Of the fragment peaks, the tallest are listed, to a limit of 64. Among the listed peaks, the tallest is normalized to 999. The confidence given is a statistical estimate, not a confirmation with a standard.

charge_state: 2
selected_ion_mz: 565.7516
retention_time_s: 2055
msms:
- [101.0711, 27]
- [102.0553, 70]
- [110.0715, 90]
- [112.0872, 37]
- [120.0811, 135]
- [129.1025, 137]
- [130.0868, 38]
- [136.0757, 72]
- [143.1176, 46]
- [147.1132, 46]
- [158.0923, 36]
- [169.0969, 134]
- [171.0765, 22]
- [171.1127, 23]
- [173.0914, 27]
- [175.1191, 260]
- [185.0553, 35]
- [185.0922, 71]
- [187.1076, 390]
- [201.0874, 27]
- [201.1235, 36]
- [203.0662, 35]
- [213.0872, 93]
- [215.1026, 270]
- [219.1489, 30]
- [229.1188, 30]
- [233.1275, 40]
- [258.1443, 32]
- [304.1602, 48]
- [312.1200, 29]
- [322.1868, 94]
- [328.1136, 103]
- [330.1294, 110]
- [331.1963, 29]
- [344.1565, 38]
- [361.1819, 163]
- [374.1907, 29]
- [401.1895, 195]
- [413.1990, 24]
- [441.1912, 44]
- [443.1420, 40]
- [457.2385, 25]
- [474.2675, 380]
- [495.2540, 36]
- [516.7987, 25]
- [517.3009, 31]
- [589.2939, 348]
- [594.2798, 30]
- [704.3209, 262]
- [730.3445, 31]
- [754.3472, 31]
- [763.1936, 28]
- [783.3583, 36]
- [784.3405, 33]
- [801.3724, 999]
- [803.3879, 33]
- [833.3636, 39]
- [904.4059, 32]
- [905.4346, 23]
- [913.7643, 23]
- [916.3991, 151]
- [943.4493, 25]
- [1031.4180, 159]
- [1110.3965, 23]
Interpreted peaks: 175.1191 -> y1; 304.1602 -> y2; 361.1819 -> y3; 474.2675 -> y4; 589.2939 -> y5; 704.3209 -> y6; 801.3724 -> y7; 401.1895 -> y7(2+); 916.3991 -> y8; 1031.4180 -> y9; 215.1026 -> b2; 330.1294 -> b3; 158.0923 -> y1-NH3; 344.1565 -> y3-NH3; 457.2385 -> y4-NH3; 783.3583 -> y7-H2O; 784.3405 -> y7-NH3; 312.1200 -> b3-H2O; 187.1076 -> a2; 143.1176 -> LG-CO internal; 171.1127 -> LG internal; 185.0922 -> DP-CO internal; 201.1235 -> DL-CO internal; 213.0872 -> DP internal; 229.1188 -> DL internal; 328.1136 -> DDP internal; 443.1420 -> DDPD internal; 102.0553 -> imm E; 112.0872 -> imm R-NH3
Suggested sequence: VDDPDDLGER
Confidence: 0.99
Modified residues: none
Elemental formula: C45H71N13O21
Protein match: Microfibril-associated glycoprotein 3 (MFAP3, P55082)
Protein's organism: Homo sapiens
Precursor neutral mass: 1129.489 Da
Order not shown by the fragments: none

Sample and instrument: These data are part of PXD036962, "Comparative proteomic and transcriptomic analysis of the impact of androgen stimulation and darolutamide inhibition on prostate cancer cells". The sample was obtained from Homo sapiens. Conditions of this sample: strain: VCaP; material: prostate cancer cell line. Digested with trypsin. MS2 spectra: HCD, acquired on Q Exactive Plus.